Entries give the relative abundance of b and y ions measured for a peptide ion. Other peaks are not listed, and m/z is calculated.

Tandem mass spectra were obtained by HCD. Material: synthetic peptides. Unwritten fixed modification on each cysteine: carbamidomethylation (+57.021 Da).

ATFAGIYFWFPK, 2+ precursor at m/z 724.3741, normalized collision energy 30
147.113  22 [y(1)+]
173.092  20 [b(2)+]
244.166  80 [y(2)+]
320.160  27 [b(3)+]
391.234  44 [y(3)+]
448.219  9 [b(5)+]
577.313  19 [y(4)+]
724.382  59 [y(5)+]
887.445  76 [y(6)+]
1000.529  19 [y(7)+]
1057.551  100 [y(8)+]
1128.588  63 [y(9)+]
1204.583  6 [b(10)+]
1275.656  16 [y(10)+]

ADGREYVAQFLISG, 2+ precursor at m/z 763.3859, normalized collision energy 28
163.071  13 [y(2)+]
276.155  14 [y(3)+]
396.188  1 [b(7)++]
400.194  2 [b(4)+]
431.706  4 [b(8)++]
495.736  50 [b(9)++]
529.237  2 [b(5)+]
536.308  2 [y(5)+]
569.270  100 [b(10)++]
625.812  34 [b(11)++]
682.354  6 [b(12)++]
692.300  5 [b(6)+]
725.870  6 [b(13)++]
791.368  19 [b(7)+]
862.405  13 [b(8)+]
990.464  46 [b(9)+]
1137.532  45 [b(10)+]
1250.616  52 [b(11)+]
1363.700  5 [b(12)+]

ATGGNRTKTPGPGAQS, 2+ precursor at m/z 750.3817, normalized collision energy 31
234.108  9 [y(2)+]
459.220  24 [y(5)+]
516.241  11 [y(6)+]
557.279  7 [b(6)+]
598.313  4 [b(13)++]
613.294  100 [y(7)+]
633.831  26 [b(14)++]
658.327  9 [b(7)+]
664.339  9 [y(14)++]
697.860  59 [b(15)++]
714.342  19 [y(8)+]
714.863  6 [y(15)++]
786.422  30 [b(8)+]
887.469  59 [b(9)+]
1041.544  19 [b(11)+]
1266.655  6 [b(14)+]

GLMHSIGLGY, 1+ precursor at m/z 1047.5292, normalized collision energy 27
239.103  2 [y(2)+]
302.153  1 [b(3)+]
352.187  1 [y(3)+]
409.208  3 [y(4)+]
439.212  54 [b(4)+]
522.292  3 [y(5)+]
526.244  92 [b(5)+]
609.324  10 [y(6)+]
639.328  69 [b(6)+]
696.350  75 [b(7)+]
746.383  43 [y(7)+]
809.434  100 [b(8)+]
866.455  38 [b(9)+]
877.424  13 [y(8)+]

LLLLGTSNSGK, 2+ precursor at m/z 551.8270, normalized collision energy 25
227.175  90 [b(2)+]
291.166  1 [y(3)+]
340.259  56 [b(3)+]
382.201  2 [y(8)++]
405.209  2 [y(4)+]
438.743  18 [y(9)++]
453.344  8 [b(4)+]
492.241  5 [y(5)+]
495.285  3 [y(10)++]
510.365  2 [b(5)+]
593.289  12 [y(6)+]
650.310  100 [y(7)+]
763.394  64 [y(8)+]
876.479  72 [y(9)+]
989.563  5 [y(10)+]

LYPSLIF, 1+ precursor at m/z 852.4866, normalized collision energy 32
166.086  3 [y(1)+]
277.155  39 [b(2)+]
279.170  17 [y(2)+]
374.207  5 [b(3)+]
392.254  5 [y(3)+]
461.239  18 [b(4)+]
479.286  3 [y(4)+]
574.324  44 [b(5)+]
576.339  100 [y(5)+]
687.408  16 [b(6)+]
739.403  9 [y(6)+]

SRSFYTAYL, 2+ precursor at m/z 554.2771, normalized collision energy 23
132.102  14 [y(1)+]
295.165  37 [y(2)+]
366.202  2 [y(3)+]
371.680  1 [b(6)++]
407.198  13 [b(7)++]
467.250  1 [y(4)+]
478.241  1 [b(4)+]
488.730  14 [b(8)++]
641.304  5 [b(5)+]
742.352  10 [b(6)+]
813.389  100 [b(7)+]
976.452  38 [b(8)+]

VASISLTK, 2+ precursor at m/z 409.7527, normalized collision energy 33
147.113  22 [y(1)+]
171.113  50 [b(2)+]
248.160  66 [y(2)+]
258.145  7 [b(3)+]
361.245  23 [y(3)+]
448.277  70 [y(4)+]
561.361  18 [y(5)+]
648.393  100 [y(6)+]
719.430  81 [y(7)+]

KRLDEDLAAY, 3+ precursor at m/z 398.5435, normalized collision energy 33
182.081  100 [y(1)+]
253.118  11 [y(2)+]
257.161  2 [b(4)++]
285.203  3 [b(2)+]
321.682  3 [b(5)++]
379.196  37 [b(6)++]
398.287  2 [b(3)+]
435.738  12 [b(7)++]
471.256  3 [b(8)++]
513.314  10 [b(4)+]
642.357  12 [b(5)+]
757.384  65 [b(6)+]
870.468  16 [b(7)+]
941.505  13 [b(8)+]

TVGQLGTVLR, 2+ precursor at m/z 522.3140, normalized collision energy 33
175.119  13 [y(1)+]
201.123  29 [b(2)+]
258.145  4 [b(3)+]
288.203  4 [y(2)+]
386.203  3 [b(4)+]
387.271  2 [y(3)+]
488.319  3 [y(4)+]
499.287  2 [b(5)+]
545.341  34 [y(5)+]
658.425  31 [y(6)+]
786.483  8 [y(7)+]
843.505  100 [y(8)+]
942.573  2 [y(9)+]

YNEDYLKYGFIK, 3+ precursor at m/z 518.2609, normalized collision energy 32
147.113  65 [y(1)+]
260.197  27 [y(2)+]
278.114  22 [b(2)+]
314.179  3 [y(5)++]
378.226  14 [y(6)++]
407.156  2 [b(3)+]
407.265  10 [y(3)+]
434.768  11 [y(7)++]
464.287  43 [y(4)+]
516.300  38 [y(8)++]
522.183  19 [b(4)+]
573.813  37 [y(9)++]
627.350  100 [y(5)+]
638.335  61 [y(10)++]
685.246  3 [b(5)+]
695.356  91 [y(11)++]
755.445  71 [y(6)+]
868.529  43 [y(7)+]
926.425  3 [b(7)+]
1031.592  23 [y(8)+]
1146.619  29 [y(9)+]

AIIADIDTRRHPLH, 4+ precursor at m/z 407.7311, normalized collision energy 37
156.077  100 [y(1)+]
185.128  43 [b(2)+]
269.161  9 [y(2)+]
306.179  7 [y(7)+++]
330.190  6 [y(5)++]
366.214  24 [y(3)+]
382.216  4 [y(9)+++]
408.241  5 [y(6)++]
444.237  3 [y(11)+++]
458.765  79 [y(7)++]
516.278  6 [y(8)++]
572.820  48 [y(9)++]
630.334  37 [y(10)++]
665.852  73 [y(11)++]

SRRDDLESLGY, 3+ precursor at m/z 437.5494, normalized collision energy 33
182.081  81 [y(1)+]
239.103  33 [y(2)+]
244.140  1 [b(2)+]
258.138  10 [b(4)++]
315.651  71 [b(5)++]
372.193  9 [b(6)++]
400.242  1 [b(3)+]
436.715  62 [b(7)++]
480.231  100 [b(8)++]
536.773  19 [b(9)++]
565.283  49 [b(10)++]
630.295  3 [b(5)+]
872.422  2 [b(7)+]
959.454  2 [b(8)+]